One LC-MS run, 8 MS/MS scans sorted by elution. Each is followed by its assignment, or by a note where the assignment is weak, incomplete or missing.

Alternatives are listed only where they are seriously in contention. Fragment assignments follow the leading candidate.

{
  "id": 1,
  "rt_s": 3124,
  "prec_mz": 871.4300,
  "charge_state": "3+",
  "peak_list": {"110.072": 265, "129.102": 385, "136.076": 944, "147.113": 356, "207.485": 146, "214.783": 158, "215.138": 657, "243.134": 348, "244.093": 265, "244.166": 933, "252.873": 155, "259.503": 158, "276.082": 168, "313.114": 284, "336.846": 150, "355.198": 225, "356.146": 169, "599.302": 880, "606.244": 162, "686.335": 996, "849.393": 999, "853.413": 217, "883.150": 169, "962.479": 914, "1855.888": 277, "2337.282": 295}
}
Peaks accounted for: 147.11 is y1 +K; 244.17 is y2 +P; 599.30 is y5 +PEE; 686.34 is y6 +S; 849.39 is y7 +Y; 962.48 is y8 +L; 243.13 is b2 +EL; 129.10 is y1-H2O; 355.20 is y3-H2O; 215.14 is a2; 244.09 is internal NE; 356.15 is internal PEE; 136.08 is immonium Y
ID: ELVEKVTNEYN[+0.9840]ESLLYSPEEPK at M+1 (confidence 0.35) or ELVEKVTNEYNESLLYSPEEPK at M+2 (confidence 0.30) or ELVEKVTN[+0.9840]EYNESLLYSPEEPK at M+1 (confidence 0.25)
The 1 Da shift has two readings: isotope or deamidation.
Precursor neutral mass: 2611.268 Da (M+1 peak)

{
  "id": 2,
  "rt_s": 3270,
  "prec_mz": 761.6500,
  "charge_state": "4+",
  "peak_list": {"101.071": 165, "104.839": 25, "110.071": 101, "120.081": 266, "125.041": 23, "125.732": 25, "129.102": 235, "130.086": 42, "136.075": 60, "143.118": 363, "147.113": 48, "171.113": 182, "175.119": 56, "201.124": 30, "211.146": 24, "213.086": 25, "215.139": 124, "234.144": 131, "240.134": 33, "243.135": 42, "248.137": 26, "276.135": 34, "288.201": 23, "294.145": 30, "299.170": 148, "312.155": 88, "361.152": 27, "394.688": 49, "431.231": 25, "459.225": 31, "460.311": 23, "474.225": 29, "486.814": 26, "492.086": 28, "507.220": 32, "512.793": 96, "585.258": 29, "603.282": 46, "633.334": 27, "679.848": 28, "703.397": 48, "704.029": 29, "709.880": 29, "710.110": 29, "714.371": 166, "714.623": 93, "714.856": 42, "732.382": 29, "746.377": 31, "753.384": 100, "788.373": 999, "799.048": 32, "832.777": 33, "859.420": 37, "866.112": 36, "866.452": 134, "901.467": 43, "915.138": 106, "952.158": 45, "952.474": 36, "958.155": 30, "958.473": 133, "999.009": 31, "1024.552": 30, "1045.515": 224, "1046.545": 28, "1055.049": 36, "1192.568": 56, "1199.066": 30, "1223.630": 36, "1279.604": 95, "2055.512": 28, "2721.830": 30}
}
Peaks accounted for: 147.11 is y1 +K; 234.14 is y2 +S; 460.31 is y4 +LL; 703.40 is y6 +EN; 512.79 is y9++ +AHL; 999.01 is y18++; 704.03 is y19+++ +L; 866.45 is y23+++; 958.16 is y25+++ +QF; 171.11 is b2 +AV; 299.17 is b3 +Q; 1046.55 is b9; 952.47 is b17++; 1045.52 is b19++ +DA; 129.10 is y1-H2O; 130.09 is y1-NH3; 143.12 is a2; 101.07 is immonium Q; 110.07 is immonium H; 120.08 is immonium F
ID: AVQFTEEKLGQ[+0.9840]AEKTELDAHLENLLSK at M+1 (confidence 0.70) or AVQFTEEKLGQAEKTELDAHLENLLSK at M+2 (confidence 0.20)
The 1 Da shift has two readings: isotope or deamidation.
Precursor neutral mass: 3042.571 Da (M+1 peak)

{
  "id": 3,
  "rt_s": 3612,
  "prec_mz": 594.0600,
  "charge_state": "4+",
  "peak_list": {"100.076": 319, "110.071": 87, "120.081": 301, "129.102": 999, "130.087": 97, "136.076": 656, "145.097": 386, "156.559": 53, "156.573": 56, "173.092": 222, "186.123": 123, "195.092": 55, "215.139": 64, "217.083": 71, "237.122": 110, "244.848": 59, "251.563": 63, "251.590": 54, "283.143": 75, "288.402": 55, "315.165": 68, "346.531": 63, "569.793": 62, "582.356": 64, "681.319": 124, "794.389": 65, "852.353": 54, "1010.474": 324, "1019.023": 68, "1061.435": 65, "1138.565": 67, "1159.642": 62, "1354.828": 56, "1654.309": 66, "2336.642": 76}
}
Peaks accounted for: 681.32 is y6; 794.39 is y7 +L; 1010.47 is y9 +SE; 1138.57 is y10 +K; 569.79 is y10++; 173.09 is b2 +AT; 129.10 is y1-H2O; 130.09 is y1-NH3; 145.10 is a2; 186.12 is internal GK; 217.08 is internal SE; 315.17 is internal GKE; 120.08 is immonium F; 136.08 is immonium Y
ID: ATYGKELEEVLKSELSGNFEK at M+2 (confidence 0.90)
Calculated mass: 2370.1955 Da | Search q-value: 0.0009 | Precursor neutral mass: 2372.211 Da (M+2 peak)

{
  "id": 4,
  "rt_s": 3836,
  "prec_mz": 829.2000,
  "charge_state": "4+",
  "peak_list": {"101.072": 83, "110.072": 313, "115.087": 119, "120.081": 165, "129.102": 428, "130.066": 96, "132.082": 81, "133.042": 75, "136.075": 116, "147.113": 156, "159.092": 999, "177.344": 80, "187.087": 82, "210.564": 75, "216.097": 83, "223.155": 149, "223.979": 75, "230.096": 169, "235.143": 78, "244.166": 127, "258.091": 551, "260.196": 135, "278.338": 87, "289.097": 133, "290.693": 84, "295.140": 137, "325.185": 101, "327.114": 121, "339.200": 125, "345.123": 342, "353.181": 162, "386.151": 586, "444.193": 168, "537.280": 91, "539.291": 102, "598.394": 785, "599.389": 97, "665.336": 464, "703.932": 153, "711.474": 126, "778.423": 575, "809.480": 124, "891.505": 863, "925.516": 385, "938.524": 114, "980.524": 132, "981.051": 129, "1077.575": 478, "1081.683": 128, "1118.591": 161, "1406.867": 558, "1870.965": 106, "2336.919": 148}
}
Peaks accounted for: 147.11 is y1 +K; 260.20 is y2 +L; 598.39 is y5 +PQL; 711.47 is y6 +L; 1081.68 is y9 +EKL; 1406.87 is y12 +PLD; 703.93 is y12++; 925.52 is y16++; 537.28 is b5; 665.34 is b6 +Q; 778.42 is b7 +I; 891.51 is b8 +I; 1077.58 is b9 +W; 539.29 is b9++; 129.10 is y1-H2O; 981.05 is y17-NH3++; 244.17 is a3; 230.10 is internal PC[+57.0215]-CO; 258.09 is internal PC[+57.0215]; 289.10 is internal C[+57.0215]Q; 327.11 is internal PSC[+57.0215]-H2O; 339.20 is internal LPQ; 345.12 is internal PSC[+57.0215]; 386.15 is internal PC[+57.0215]Q; 444.19 is internal PSC[+57.0215]V; 101.07 is immonium Q; 110.07 is immonium H; 133.04 is immonium C(cam); 159.09 is immonium W
ID: TGLQHQIIWPC[+57.0215]QPSC[+57.0215]VPLDEKLLPQLLK at M+2 (confidence 0.65) or TGLQHQIIWPC[+57.0215]Q[+0.9840]PSC[+57.0215]VPLDEKLLPQLLK at M+1 (confidence 0.20)
The 1 Da shift has two readings: isotope or deamidation.
Precursor neutral mass: 3312.771 Da (M+2 peak)

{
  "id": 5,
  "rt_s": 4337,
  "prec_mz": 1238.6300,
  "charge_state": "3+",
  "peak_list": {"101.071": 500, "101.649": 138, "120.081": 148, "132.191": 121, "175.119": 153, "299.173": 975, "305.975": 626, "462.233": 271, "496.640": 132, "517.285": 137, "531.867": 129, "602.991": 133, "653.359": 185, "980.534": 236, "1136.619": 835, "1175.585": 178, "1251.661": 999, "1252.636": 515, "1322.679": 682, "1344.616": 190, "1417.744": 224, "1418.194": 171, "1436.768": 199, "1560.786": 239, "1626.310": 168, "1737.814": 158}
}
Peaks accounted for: 175.12 is y1 +R; 653.36 is y5; 980.53 is y8 +DLV; 1136.62 is y10 +GV; 1251.66 is y11 +N[+0.9840]; 1322.68 is y12 +A; 1417.74 is y25++; 299.17 is b3 +VAQ; 462.23 is b4 +Y; 101.07 is immonium Q
ID: VAQYMADVLEDSKDKVQENLLAN[+0.9840]GVDLVTYITR at M+2 (confidence 0.90)
Calculated mass: 3710.8713 Da | Precursor neutral mass: 3712.868 Da (M+2 peak)

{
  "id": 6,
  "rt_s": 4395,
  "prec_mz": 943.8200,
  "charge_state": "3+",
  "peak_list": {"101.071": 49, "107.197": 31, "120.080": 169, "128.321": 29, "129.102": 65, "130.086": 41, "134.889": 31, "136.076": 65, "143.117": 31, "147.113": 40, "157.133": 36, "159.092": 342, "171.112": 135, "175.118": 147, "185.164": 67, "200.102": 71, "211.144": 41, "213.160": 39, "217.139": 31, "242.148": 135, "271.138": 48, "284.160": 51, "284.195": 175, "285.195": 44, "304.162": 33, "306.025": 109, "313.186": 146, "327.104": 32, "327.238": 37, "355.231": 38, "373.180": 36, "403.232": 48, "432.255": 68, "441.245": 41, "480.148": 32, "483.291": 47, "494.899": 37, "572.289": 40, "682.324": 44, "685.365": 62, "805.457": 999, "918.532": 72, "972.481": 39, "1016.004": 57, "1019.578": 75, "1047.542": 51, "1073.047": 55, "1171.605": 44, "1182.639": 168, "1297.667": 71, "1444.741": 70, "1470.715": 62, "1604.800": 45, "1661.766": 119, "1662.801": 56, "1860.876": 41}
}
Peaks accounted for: 175.12 is y1 +R; 304.16 is y2 +E; 432.26 is y3 +K; 805.46 is y6 +PYI; 403.23 is y6++; 918.53 is y7 +I; 1019.58 is y8 +T; 1182.64 is y9 +Y; 1297.67 is y10 +D; 1444.74 is y11 +F; 1604.80 is y12 +C[+57.0215]; 1860.88 is y15 +AQG; 1016.00 is y17++ +GL; 171.11 is b2 +IG; 284.20 is b3 +I; 355.23 is b4 +A; 685.37 is b7 +AQM; 143.12 is a2; 327.24 is a4; 200.10 is internal AQ; 211.14 is internal IP; 242.15 is internal GIA; 271.14 is internal AAQ; 313.19 is internal LAQ; 101.07 is immonium Q; 120.08 is immonium F; 136.08 is immonium Y
ID: IGIAAQMLGLAQGC[+57.0215]FDYTIPYIKER at M+1 (confidence 0.98)
Calculated mass: 2827.4401 Da | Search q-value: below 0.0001 | Precursor neutral mass: 2828.438 Da (M+1 peak)

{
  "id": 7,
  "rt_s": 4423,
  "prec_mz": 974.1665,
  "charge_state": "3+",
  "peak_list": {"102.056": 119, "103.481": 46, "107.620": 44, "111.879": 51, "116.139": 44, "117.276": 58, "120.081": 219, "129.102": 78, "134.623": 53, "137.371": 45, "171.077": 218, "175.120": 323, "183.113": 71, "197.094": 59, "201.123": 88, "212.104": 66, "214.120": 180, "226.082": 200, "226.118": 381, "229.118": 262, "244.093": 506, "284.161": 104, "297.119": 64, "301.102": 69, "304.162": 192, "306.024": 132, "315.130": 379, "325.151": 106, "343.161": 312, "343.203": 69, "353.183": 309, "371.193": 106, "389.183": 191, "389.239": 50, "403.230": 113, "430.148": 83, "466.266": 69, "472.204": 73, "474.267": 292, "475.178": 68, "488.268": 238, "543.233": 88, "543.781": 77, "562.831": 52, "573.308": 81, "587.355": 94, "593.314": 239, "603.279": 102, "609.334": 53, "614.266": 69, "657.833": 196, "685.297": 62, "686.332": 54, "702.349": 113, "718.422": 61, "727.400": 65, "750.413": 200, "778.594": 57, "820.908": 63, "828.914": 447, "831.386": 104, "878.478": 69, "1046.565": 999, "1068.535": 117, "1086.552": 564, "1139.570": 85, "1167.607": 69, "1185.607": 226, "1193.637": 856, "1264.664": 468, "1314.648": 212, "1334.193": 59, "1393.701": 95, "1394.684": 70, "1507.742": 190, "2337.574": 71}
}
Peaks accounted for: 175.12 is y1 +R; 304.16 is y2 +E; 403.23 is y3 +V; 474.27 is y4 +A; 587.36 is y5 +L; 750.41 is y6 +Y; 878.48 is y7 +Q; 488.27 is y8++ +P; 1046.57 is y9 +A; 1193.64 is y10 +F; 1264.66 is y11 +A; 1393.70 is y12 +E; 1507.74 is y13 +N; 171.08 is b2 +[+42.0106]-AG; 284.16 is b3 +L; 371.19 is b4 +S; 727.40 is b7 +LKD; 1086.55 is b10 +MDL; 543.78 is b10++; 1185.61 is b11 +V; 593.31 is b11++; 1314.65 is b12 +E; 657.83 is b12++; 828.91 is b15++ +VNE; 353.18 is b4-H2O; 466.27 is b5-H2O; 1068.54 is b10-H2O; 1167.61 is b11-H2O; 183.11 is internal LS-H2O; 201.12 is internal LS; 214.12 is internal VN; 226.08 is internal NE-H2O; 226.12 is internal PQ; 229.12 is internal DL; 244.09 is internal NE; 297.12 is internal NEA-H2O; 315.13 is internal NEA; 325.15 is internal EVN-H2O; 343.16 is internal EVN; 389.18 is internal PQY; 472.20 is internal EVNE; 573.31 is internal PQYLA; 102.06 is immonium E; 120.08 is immonium F
ID: [+42.0106]-AGLSLKDMDLVEVNEAFAPQYLAVER (confidence 0.80) or something unlisted (confidence 0.20)
Precursor neutral mass: 2919.478 Da

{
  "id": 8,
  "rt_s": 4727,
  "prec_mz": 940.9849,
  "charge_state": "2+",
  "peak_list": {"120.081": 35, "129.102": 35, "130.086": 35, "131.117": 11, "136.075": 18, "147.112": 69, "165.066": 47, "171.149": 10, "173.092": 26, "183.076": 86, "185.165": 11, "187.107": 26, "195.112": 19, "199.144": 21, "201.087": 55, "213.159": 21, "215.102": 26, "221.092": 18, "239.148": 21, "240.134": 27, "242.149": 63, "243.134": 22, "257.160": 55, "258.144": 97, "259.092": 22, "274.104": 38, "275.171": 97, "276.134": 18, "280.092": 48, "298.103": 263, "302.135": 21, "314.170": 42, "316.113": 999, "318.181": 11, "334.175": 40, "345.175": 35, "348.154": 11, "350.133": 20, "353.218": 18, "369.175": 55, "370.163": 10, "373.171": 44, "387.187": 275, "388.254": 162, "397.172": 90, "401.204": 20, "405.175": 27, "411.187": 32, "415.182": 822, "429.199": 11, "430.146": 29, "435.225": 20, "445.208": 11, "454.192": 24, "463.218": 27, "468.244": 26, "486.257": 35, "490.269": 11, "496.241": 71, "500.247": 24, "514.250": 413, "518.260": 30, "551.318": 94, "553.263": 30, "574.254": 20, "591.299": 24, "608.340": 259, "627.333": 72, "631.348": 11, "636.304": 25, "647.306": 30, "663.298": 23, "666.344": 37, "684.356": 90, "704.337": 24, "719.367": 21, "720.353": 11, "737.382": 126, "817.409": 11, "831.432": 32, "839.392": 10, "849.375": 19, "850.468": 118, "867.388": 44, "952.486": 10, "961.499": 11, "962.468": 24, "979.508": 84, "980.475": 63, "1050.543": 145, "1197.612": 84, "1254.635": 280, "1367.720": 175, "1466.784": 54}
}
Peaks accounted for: 147.11 is y1 +K; 275.17 is y2 +Q; 388.25 is y3 +L; 551.32 is y4 +Y; 608.34 is y5 +G; 737.38 is y6 +E; 850.47 is y7 +L; 979.51 is y8 +E; 1050.54 is y9 +A; 1197.61 is y10 +F; 1254.64 is y11 +G; 1367.72 is y12 +L; 1466.78 is y13 +V; 201.09 is b2 +[+42.0106]-AS; 316.11 is b3 +D; 415.18 is b4 +V; 514.25 is b5 +V; 627.33 is b6 +L; 684.36 is b7 +G; 129.10 is y1-H2O; 130.09 is y1-NH3; 257.16 is y2-H2O; 258.14 is y2-NH3; 719.37 is y6-H2O; 720.35 is y6-NH3; 961.50 is y8-H2O; 183.08 is b2-H2O; 298.10 is b3-H2O; 397.17 is b4-H2O; 496.24 is b5-H2O; 666.34 is b7-H2O; 173.09 is a2; 387.19 is a4; 486.26 is a5; 171.15 is internal VV-CO; 185.17 is internal VL-CO; 187.11 is internal DV-CO; 199.14 is internal VV; 213.16 is internal VL; 215.10 is internal DV; 221.09 is internal GY; 242.15 is internal LQ; 243.13 is internal EL; 276.13 is internal GFA; 302.14 is internal SDV; 314.17 is internal DVV; 318.18 is internal LGF; 334.18 is internal GYL; 348.15 is internal FAE; 350.13 is internal EGY; 401.20 is internal SDVV; 405.18 is internal GFAE; 429.20 is internal ELEG; 463.22 is internal LEGY; 120.08 is immonium F; 136.08 is immonium Y
ID: [+42.0106]-ASDVVLGFAELEGYLQK (confidence 0.85) or something unlisted (confidence 0.15)
Calculated mass: 1879.9567 Da | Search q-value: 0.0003 | Precursor neutral mass: 1879.955 Da

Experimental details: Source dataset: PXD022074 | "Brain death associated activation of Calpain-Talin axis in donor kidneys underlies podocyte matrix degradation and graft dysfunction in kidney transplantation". Origin (species): Homo sapiens. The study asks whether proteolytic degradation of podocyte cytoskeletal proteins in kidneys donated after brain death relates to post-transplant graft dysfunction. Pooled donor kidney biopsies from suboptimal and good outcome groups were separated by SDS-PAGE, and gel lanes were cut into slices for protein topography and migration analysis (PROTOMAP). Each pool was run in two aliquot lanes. Sample details: run type: fraction series; material: kidney cortex biopsy, pooled; fraction: gel slice 15. Protease for the digest: trypsin. Measured on Q Exactive HF.